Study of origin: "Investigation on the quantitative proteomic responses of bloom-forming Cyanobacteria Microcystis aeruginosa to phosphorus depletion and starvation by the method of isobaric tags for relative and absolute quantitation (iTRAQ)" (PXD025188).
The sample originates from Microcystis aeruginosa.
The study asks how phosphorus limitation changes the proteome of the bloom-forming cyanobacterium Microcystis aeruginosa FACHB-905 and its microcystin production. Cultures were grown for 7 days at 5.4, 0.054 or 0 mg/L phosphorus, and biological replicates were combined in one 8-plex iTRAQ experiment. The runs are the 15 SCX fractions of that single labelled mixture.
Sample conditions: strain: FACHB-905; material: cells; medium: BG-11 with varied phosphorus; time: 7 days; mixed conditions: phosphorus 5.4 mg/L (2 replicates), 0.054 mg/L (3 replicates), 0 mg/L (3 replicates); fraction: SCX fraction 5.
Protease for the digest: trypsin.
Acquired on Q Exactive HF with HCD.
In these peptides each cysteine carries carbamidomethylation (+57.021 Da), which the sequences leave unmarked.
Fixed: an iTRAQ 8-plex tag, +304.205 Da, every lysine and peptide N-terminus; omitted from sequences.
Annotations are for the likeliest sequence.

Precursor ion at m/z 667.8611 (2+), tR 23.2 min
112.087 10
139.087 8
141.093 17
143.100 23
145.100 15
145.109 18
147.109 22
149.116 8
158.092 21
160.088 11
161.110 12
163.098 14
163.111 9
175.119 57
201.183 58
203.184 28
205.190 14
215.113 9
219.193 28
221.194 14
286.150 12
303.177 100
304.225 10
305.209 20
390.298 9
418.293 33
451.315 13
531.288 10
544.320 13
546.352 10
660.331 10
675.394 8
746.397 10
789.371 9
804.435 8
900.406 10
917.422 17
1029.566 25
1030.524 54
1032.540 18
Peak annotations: 175.119 is y1; 303.177 is y3; 531.288 is y5; 660.331 is y6; 789.371 is y7; 917.422 is y8; 418.293 is b1; 546.352 is b2; 675.394 is b3; 804.435 is b4; 1032.540 is b6; 158.092 is y1-NH3; 215.113 is y2-NH3; 286.150 is y3-NH3; 900.406 is y8-NH3; 390.298 is a1; 112.087 is immonium R-NH3; 305.209 is tag ion
Peptide: LQEELDAGR
Reliability: 0.99
Modifications: only the fixed ones
Formula: C49[13C]7H95N16[15N]O20
Calculated monoisotopic mass: 1333.7144 Da
Error: -5.1 ppm
Intensity explained: 47%
Cleavages seen: 6 of 8
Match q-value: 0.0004
Observed mass: 1333.708 Da
Order not fixed by the main ion series: L5-D6, A7-G8